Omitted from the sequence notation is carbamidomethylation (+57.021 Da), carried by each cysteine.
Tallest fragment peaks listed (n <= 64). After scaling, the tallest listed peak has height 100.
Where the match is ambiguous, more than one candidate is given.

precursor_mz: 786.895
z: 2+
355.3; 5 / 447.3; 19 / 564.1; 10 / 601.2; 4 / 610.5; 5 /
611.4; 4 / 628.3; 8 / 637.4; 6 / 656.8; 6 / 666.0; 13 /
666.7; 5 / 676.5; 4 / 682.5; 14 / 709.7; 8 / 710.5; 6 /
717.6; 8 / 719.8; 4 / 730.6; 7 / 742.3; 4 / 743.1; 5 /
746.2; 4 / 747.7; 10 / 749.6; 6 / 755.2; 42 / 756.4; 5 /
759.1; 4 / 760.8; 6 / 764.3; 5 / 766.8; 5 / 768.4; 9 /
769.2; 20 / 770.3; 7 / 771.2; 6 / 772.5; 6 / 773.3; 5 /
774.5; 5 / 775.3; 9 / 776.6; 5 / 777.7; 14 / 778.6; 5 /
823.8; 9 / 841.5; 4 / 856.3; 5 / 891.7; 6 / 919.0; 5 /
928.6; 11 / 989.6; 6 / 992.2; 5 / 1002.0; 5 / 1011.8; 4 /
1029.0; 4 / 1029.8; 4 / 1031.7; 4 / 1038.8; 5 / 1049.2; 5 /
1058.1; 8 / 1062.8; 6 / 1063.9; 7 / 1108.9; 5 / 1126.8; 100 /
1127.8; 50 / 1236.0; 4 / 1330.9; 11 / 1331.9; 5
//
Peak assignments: 682.5 (y_6) | 928.6 (y_8) | 1126.8 (y_10) | 564.1 (y_10^2) | 1330.9 (y_12) | 666.0 (y_12^2) | 730.6 (y_13^2) | 447.3 (b_4) | 891.7 (b_8) | 1038.8 (b_9) | 1011.8 (y_9-18) | 1108.9 (y_10-18) | 774.5 (b_7-18) | 777.7 (parent-18^2) | 1127.8 (y_10 iso1) | 1331.9 (y_12 iso1)
Best hit: IEGM[+15.9949]PTFVFM[+15.9949]LAGK [very high, 99%]
Monoisotopic mass: 1571.7728 Da
Intensity explained: 47%
Backbone bonds with an ion: 6 of 13
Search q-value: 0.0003

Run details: The sample comes from Selaginella moellendorffii. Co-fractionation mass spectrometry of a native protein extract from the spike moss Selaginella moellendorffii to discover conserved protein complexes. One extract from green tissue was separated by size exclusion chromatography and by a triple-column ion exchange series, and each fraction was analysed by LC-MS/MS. Peptides were produced with trypsin as the protease. Source instrument: Orbitrap Fusion Lumos. Fragment tolerance: 0.5 m/z.